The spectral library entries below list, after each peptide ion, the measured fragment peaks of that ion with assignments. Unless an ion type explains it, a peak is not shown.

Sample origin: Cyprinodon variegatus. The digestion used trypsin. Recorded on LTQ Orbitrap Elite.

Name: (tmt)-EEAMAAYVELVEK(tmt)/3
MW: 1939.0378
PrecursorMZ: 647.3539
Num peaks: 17
136.08 74 imm Y
229.12 6 int VE
230.17 31 whole tag
376.28 40 y1
488.26 9 b2
505.32 62 y2
559.29 29 b3
604.39 41 y3
662.34 7 a4
690.33 49 b4
717.47 10 y4
733.38 6 a5
761.37 73 b5
832.41 100 b6
846.51 11 y5
995.47 29 b7
1094.53 5 b8
Assignment confidence: 0.99

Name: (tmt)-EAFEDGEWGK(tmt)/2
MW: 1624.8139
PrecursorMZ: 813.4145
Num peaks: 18
159.09 6 imm W
230.17 100 whole tag
331.22 21 a1
359.21 32 b1
376.28 18 y1
402.25 10 a2
430.25 23 b2
433.30 19 y2
549.32 9 a3
577.32 12 b3
619.38 15 y3
706.36 7 b4
805.44 18 y5
821.39 22 b5
878.41 9 b6
920.47 6 y6
979.46 13 a7
1007.45 15 b7
Assignment confidence: 0.99

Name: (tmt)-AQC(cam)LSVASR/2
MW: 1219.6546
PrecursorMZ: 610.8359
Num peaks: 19
133.04 10 imm C(cam)
158.09 18 y1-NH3
175.12 44 y1
230.17 100 whole tag
245.12 13 y2-NH3
273.21 16 a1
301.21 16 b1
333.19 11 y3
429.27 23 b2
561.30 10 a3
589.30 32 b3
632.37 12 y6
702.38 25 b4
761.42 9 a5
771.40 13 b5-H2O
789.41 44 b5
792.41 12 y7
920.46 13 y8
1220.66 100 p
Assignment confidence: 0.99

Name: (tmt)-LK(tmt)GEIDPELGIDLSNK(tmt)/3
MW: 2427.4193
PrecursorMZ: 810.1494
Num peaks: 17
227.10 4 int PE
230.17 32 whole tag
376.28 10 y1
490.32 8 y2
577.35 17 y3
672.52 3 a2
690.44 9 y4
805.46 14 y5
870.00 4 b12 2+
886.57 21 b4
957.55 7 y7-H2O
975.56 8 y7
1088.64 3 y8
1114.69 100 b6
1211.74 7 b7
1314.74 5 y10
1340.78 18 b8
Assignment confidence: 0.99